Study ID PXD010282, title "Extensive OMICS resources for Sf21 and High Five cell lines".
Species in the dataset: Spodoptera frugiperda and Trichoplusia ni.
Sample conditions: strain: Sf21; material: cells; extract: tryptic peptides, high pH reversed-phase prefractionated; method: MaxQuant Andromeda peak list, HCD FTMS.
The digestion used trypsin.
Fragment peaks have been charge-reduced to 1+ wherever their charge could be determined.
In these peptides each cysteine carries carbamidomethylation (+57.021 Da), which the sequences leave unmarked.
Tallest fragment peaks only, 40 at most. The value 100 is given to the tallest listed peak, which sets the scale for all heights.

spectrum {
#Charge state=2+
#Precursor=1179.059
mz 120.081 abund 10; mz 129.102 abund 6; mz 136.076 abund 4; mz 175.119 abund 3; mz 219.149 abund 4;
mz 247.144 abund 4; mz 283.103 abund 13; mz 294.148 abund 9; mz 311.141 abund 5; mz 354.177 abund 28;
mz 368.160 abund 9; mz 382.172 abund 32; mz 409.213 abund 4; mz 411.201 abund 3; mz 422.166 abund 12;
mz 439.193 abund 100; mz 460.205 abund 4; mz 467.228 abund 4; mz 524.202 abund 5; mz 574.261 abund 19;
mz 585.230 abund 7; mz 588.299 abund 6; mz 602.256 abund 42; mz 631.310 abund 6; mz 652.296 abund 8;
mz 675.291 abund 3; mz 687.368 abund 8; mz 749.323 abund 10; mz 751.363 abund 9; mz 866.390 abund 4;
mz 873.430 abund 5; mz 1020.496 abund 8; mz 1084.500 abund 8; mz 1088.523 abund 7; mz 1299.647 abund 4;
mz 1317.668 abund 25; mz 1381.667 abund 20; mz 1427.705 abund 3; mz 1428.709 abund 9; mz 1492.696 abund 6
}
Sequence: [-17.0265]-QGNVGYFVQPTVFADVKDDM[+15.9949]K (99%)
Chemical formula: C106H157N25O34S
Matched intensity: 93%
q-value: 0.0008
Order not shown by the fragments: Q1-N3, V8-Q9, P10-V12, F13-A14, M20-K21
Labelled peaks: 439.193: b5, 602.256: b6, 382.172: b4, 354.177: a4, 1317.668: y12-CH4SO, 1381.667: y12, 574.261: a6, 283.103: b3, 422.166: b5-NH3, 749.323: b7, 120.081: imm F, 294.148: y2, 368.160: int(GYF), 751.363: y6, 1020.496: y9-CH4SO, 652.296: y5, 687.368: y6-CH4SO, 1084.500: y9, 585.230: b6-NH3, 631.310: int(PTVFAD), 1492.696: y13-NH3, 588.299: y5-CH4SO, 129.102: y1-H2O, 311.141: int(YF), 524.202: y4, 873.430: y8-CH4SO, 136.076: imm Y, 866.390: y7, 467.228: int(VGYF), 219.149: int(FV-CO), 460.205: y4-CH4SO, 247.144: int(FV), 411.201: a5